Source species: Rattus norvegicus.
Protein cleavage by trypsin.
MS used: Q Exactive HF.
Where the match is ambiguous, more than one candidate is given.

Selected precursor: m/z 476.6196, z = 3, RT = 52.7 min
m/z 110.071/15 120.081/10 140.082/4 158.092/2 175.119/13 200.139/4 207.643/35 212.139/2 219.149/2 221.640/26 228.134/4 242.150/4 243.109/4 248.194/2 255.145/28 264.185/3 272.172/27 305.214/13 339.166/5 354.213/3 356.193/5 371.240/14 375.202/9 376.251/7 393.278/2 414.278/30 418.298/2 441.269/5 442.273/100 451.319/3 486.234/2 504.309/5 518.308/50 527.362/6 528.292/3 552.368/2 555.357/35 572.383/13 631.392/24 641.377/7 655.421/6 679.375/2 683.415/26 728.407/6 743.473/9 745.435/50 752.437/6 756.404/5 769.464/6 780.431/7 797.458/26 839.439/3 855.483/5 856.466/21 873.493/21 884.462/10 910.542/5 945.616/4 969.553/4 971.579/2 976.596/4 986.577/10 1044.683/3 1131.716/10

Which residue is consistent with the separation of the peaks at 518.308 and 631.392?
The residue matching the gap of 113.084 is leucine or isoleucine (L/I), residue mass 113.084.

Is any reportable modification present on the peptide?
Affirmative: a TMTpro tag on the N-terminus.

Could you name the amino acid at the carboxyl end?
It is arginine (R).

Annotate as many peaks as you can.
175.12: y1 +R | 272.17: y2 +P | 371.24: y3 +V | 518.31: y4 +F | 631.39: y5 +L | 745.44: y6 +N | 873.49: y7 +Q | 986.58: y8 +L | 442.27: b1 +(+304.21)-H | 221.64: b1^2 | 555.36: b2 +L | 683.42: b3 +Q | 797.46: b4 +N | 910.54: b5 +L | 158.09: y1-17 | 255.15: y2-17 | 354.21: y3-17 | 728.41: y6-17 | 856.47: y7-17 | 969.55: y8-17 | 780.43: b4-17 | 414.28: a1 | 527.36: a2 | 655.42: a3 | 769.46: a4 | 200.14: internal NL-28 | 228.13: internal NL | 242.15: internal LQ | 243.11: internal QN | 356.19: internal LQN | 375.20: internal NLF | 110.07: H immonium | 120.08: F immonium | 305.21: intact tag

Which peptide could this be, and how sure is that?
(+304.21)-HLQNLFVPR - firm